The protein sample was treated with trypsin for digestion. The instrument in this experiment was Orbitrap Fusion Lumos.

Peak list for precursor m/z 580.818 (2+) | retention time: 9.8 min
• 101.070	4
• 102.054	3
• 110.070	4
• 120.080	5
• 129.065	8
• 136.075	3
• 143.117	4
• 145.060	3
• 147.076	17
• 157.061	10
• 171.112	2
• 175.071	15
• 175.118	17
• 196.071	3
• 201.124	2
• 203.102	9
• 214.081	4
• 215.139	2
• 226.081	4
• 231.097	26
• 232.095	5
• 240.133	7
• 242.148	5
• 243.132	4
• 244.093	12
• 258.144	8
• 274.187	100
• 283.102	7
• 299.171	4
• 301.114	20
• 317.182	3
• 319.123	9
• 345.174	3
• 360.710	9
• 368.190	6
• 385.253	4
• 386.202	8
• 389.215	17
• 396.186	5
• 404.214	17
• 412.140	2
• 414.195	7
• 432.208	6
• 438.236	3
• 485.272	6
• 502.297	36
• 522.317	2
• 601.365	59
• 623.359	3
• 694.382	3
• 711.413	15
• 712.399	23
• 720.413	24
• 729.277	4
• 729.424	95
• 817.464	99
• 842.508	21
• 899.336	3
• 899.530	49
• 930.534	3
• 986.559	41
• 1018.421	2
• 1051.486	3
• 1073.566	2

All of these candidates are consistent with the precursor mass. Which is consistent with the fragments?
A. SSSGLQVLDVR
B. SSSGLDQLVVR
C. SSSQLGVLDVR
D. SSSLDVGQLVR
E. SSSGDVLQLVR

(A)
In terms of matched b and y ions, the counts are 12 for A, 9 for B, 8 for C, 5 for D and 7 for E.

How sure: near certain, 99%
What each peak is:
m/z 101.070: immonium Q
m/z 143.117: int. GL-CO
m/z 145.060: int. SG
m/z 147.076: a_2
m/z 157.061: b_2-H2O
m/z 171.112: int. GL
m/z 175.071: b_2
m/z 175.118: y_1
m/z 240.133: int. SGL-H2O
m/z 242.148: int. LQ
m/z 244.093: b_3-H2O
m/z 258.144: int. SGL
m/z 274.187: y_2
m/z 299.171: int. GLQ
m/z 301.114: b_4-H2O
m/z 319.123: b_4
m/z 345.174: int. SSGL
m/z 386.202: int. SGLQ
m/z 389.215: y_3
m/z 404.214: a_5
m/z 414.195: b_5-H2O
m/z 432.208: b_5
m/z 485.272: y_4-NH3
m/z 502.297: y_4
m/z 601.365: y_5
m/z 711.413: y_6-H2O
m/z 712.399: y_6-NH3
m/z 729.424: y_6
m/z 842.508: y_7
m/z 899.530: y_8
m/z 986.559: y_9